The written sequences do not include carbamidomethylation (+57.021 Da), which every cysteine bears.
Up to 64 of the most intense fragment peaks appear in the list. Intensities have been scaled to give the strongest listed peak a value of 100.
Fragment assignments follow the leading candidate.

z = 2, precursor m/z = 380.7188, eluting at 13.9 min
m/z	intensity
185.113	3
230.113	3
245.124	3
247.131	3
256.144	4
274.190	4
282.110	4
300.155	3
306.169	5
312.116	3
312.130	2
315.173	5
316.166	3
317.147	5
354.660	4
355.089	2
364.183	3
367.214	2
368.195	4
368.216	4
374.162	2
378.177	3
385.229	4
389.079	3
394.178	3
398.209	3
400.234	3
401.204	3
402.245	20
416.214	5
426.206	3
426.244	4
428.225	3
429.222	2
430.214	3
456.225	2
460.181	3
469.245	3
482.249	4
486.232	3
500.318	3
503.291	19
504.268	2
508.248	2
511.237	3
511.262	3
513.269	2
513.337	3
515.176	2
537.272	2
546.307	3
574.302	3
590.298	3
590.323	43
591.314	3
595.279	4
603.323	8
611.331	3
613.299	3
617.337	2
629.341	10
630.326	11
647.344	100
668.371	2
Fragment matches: 230.11 internal TQ, 315.17 y6-H2O++, 317.15 internal STQ, 374.16 internal GSTQ, 402.25 y3, 416.21 internal STQV, 503.29 y4, 590.32 y5, 647.34 y6
Proposed peptide: LGSTQVR
Chance of being right: 99%
Elemental formula: C31H57N11O11
Theoretical neutral mass: 759.4239 Da
Intensity explained: 52%
Bond coverage: 4 of 6
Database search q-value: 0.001
From protein: Xanthine dehydrogenase small subunit (CCNA_02702, A0A0H3CB95)
Residues: 286-292
Species: Caulobacter vibrioides
Order not shown by the fragments: Q5-R7

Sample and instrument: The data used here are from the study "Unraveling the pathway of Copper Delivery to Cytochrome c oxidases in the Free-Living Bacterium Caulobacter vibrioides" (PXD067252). Sample organism: Caulobacter vibrioides NA1000. Recorded for this sample: strain: NA1000; material: whole cells. Protein cleavage by trypsin. Spectra were acquired on timsTOF Pro.